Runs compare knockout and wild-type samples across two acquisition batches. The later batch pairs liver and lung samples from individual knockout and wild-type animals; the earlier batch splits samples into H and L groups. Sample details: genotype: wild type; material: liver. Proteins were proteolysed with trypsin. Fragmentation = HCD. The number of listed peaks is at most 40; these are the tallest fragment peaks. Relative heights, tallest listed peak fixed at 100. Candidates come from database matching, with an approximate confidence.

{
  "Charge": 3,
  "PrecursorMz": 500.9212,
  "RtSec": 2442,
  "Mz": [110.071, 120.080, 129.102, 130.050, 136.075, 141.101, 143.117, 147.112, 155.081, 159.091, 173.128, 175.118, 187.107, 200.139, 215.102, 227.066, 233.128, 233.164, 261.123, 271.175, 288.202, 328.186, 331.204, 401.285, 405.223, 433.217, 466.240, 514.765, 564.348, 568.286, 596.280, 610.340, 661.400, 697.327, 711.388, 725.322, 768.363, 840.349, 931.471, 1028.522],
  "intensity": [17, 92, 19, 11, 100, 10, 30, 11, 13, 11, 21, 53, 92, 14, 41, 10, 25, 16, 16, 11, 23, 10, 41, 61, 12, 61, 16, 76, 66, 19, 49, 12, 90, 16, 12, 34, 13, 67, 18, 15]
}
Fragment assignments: 175.118 -> y1 +R, 288.202 -> y2 +I, 401.285 -> y3 +L, 564.348 -> y4 +Y, 661.400 -> y5 +P, 331.204 -> y5^2+, 433.217 -> b3 +RFE, 596.280 -> b4 +Y, 725.322 -> b5 +E, 840.349 -> b6 +D, 271.175 -> y2-NH3, 405.223 -> a3, 568.286 -> a4, 697.327 -> a5, 233.128 -> internal PY-CO, 261.123 -> internal PY, 120.080 -> imm(F), 136.075 -> imm(Y)
Best match: RFEYEDPYLIR (prob. 99%)
PTMs: none | Chemical formula: C70H101N17O20 | Monoisotopic mass: 1499.7409 Da | Bonds covered: 8 of 10 | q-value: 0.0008 | Neutral mass: 1499.742 Da